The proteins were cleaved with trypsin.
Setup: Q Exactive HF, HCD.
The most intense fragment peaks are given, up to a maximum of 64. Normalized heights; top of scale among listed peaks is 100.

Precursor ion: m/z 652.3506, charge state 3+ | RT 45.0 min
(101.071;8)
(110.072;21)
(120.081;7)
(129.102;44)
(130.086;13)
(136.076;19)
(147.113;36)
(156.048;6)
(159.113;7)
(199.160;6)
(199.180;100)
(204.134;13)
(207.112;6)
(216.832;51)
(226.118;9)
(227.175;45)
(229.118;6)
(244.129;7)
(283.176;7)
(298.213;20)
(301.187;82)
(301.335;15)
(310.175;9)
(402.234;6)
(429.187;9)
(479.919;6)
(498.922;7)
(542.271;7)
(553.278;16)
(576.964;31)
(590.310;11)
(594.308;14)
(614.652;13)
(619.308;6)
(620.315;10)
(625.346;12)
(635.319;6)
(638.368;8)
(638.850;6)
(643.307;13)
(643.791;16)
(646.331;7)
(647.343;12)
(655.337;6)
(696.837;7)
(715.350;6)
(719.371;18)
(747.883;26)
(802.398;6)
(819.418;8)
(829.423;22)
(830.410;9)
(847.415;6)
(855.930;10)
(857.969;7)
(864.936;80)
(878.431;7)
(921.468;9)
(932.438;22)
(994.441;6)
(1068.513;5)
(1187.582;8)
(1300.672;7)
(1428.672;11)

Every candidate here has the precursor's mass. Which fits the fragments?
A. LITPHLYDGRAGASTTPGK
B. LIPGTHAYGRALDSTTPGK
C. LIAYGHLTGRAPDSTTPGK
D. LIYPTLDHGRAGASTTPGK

C = LIAYGHLTGRAPDSTTPGK. b and y ion matches: 8 for A, 8 for B, 16 for C and 8 for D.

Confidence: confident, 99%
Peak annotations: 147.11 [y1] | 204.13 [y2] | 301.19 [y3] | 402.23 [y4] | 590.31 [y6] | 802.40 [y8] | 1187.58 [y12] | 594.31 [y12^2] | 1300.67 [y13] | 719.37 [y14^2] | 747.88 [y15^2] | 829.42 [y16^2] | 553.28 [y16^3] | 864.94 [y17^2] | 576.96 [y17^3] | 921.47 [y18^2] | 614.65 [y18^3] | 227.18 [b2] | 298.21 [b3] | 129.10 [y1-H2O] | 130.09 [y1-NH3] | 283.18 [y3-H2O] | 855.93 [y17-H2O^2] | 819.42 [b16-NH3^2] | 199.18 [a2] | 429.19 [int. AYGH] | 110.07 [immonium H] | 136.08 [immonium Y]